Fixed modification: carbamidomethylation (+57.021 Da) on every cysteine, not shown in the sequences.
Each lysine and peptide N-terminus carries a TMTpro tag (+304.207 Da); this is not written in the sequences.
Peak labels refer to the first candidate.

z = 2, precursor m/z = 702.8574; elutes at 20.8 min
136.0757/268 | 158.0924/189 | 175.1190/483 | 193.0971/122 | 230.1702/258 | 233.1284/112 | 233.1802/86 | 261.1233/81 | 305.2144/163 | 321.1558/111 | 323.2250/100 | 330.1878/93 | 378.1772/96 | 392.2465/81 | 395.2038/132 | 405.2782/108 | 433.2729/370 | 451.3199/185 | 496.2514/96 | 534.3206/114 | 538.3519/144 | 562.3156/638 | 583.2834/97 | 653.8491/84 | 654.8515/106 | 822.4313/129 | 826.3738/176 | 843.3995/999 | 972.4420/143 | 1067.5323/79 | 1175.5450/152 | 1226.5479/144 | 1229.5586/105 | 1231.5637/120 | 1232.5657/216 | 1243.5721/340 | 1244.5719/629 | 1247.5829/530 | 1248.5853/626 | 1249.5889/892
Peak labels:
  175.12 y1 +R
  395.20 y3 +GY
  496.25 y4 +T
  583.28 y5 +S
  843.40 y7 +PY
  972.44 y8 +E
  433.27 b1 +Q
  562.32 b2 +E
  822.43 b4 +PY
  1067.53 b7 +STG
  158.09 y1-17
  321.16 y2-17
  378.18 y3-17
  826.37 y7-17
  405.28 a1
  534.32 a2
  233.13 internal PY-28
  261.12 internal PY
  136.08 Y immonium
  305.21 cleaved tag
Ranking:
* QEPYSTGYR (confidence 99%)
PTMs: only the fixed ones
Monoisotopic mass: 1403.7006 Da
Intensity explained: 48%
Bonds covered: 7 of 8
Precursor neutral mass: 1403.700 Da

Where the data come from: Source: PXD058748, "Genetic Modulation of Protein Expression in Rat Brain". Biological source: Rattus norvegicus. Sample conditions: material: whole brain. Protein digestion was performed with trypsin. The mass spectrometer used was Orbitrap Fusion, with HCD as the fragmentation method.